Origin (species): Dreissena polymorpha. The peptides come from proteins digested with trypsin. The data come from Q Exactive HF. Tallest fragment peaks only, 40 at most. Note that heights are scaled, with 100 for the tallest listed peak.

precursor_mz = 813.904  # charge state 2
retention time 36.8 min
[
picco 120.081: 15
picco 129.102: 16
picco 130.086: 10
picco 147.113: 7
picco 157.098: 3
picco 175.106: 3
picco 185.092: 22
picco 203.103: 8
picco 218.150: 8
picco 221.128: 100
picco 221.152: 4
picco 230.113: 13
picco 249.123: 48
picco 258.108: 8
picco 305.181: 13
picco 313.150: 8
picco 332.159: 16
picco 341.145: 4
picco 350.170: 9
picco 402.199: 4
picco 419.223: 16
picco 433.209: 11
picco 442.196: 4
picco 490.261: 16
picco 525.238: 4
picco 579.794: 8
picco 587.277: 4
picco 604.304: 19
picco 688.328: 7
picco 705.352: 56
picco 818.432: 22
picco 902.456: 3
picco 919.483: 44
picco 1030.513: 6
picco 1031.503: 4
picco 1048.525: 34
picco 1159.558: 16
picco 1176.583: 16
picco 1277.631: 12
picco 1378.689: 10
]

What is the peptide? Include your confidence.
TFTTQETITNANSAK [firm, 99%]

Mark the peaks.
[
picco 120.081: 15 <immonium F>
picco 129.102: 16 <y1-H2O>
picco 130.086: 10 <y1-NH3>
picco 147.113: 7 <y1>
picco 157.098: 3 <?>
picco 175.106: 3 <internal TT-CO>
picco 185.092: 22 <internal TT-H2O>
picco 203.103: 8 <internal TT>
picco 218.150: 8 <y2>
picco 221.128: 100 <a2>
picco 221.152: 4 <?>
picco 230.113: 13 <internal TQ>
picco 249.123: 48 <b2>
picco 258.108: 8 <internal QE>
picco 305.181: 13 <y3>
picco 313.150: 8 <?>
picco 332.159: 16 <b3-H2O>
picco 341.145: 4 <?>
picco 350.170: 9 <b3>
picco 402.199: 4 <y4-NH3>
picco 419.223: 16 <y4>
picco 433.209: 11 <b4-H2O>
picco 442.196: 4 <?>
picco 490.261: 16 <y5>
picco 525.238: 4 <?>
picco 579.794: 8 <y11-H2O++>
picco 587.277: 4 <y6-NH3>
picco 604.304: 19 <y6>
picco 688.328: 7 <y7-NH3>
picco 705.352: 56 <y7>
picco 818.432: 22 <y8>
picco 902.456: 3 <y9-NH3>
picco 919.483: 44 <y9>
picco 1030.513: 6 <y10-H2O>
picco 1031.503: 4 <y10-NH3>
picco 1048.525: 34 <y10>
picco 1159.558: 16 <y11-NH3>
picco 1176.583: 16 <y11>
picco 1277.631: 12 <y12>
picco 1378.689: 10 <y13>
]

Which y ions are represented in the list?
y1, y2, y3, y4, y5, y6, y7, y8, y9, y10, y11, y12 and y13.